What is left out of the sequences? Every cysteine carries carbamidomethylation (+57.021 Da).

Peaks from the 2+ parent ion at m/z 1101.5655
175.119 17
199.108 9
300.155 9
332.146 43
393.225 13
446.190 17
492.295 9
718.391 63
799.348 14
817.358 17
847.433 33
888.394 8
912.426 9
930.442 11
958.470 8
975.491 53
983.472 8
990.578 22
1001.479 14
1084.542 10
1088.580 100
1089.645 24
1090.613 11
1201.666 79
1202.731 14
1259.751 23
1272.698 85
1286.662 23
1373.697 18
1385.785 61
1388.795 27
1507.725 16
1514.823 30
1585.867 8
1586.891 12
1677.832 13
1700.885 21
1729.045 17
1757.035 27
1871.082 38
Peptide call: LASTEDAELAILQEPEVAFR (very high, 99%)
Formula: C97H156N24O34
Precursor mass error: -2.3 ppm
Explained intensity: 64%
Cleavages seen: 13 of 19
Observed mass: 2201.116 Da
Peak annotations: 175.119 y1+, 300.155 internal EVA, 393.225 y3+, 492.295 y4+, 718.391 y6+, 799.348 b8-H2O+, 817.358 b8+, 847.433 y7+, 912.426 b9-H2O+, 930.442 b9+, 958.470 y8-NH3+, 975.491 y8+, 983.472 b10-H2O+, 1001.479 b10+, 1088.580 y9+, 1201.666 y10+, 1272.698 y11+, 1385.785 y12+, 1514.823 y13+, 1585.867 y14+, 1700.885 y15+

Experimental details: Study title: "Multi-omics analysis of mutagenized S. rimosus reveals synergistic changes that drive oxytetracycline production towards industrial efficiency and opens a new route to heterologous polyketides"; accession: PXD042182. The sample was taken from Streptomyces rimosus subsp. rimosus. Conditions of this sample: material: cells. Proteolysis was carried out with trypsin. The measurements were made on Q Exactive HF. Note that fragments of known charge are reported as if singly charged.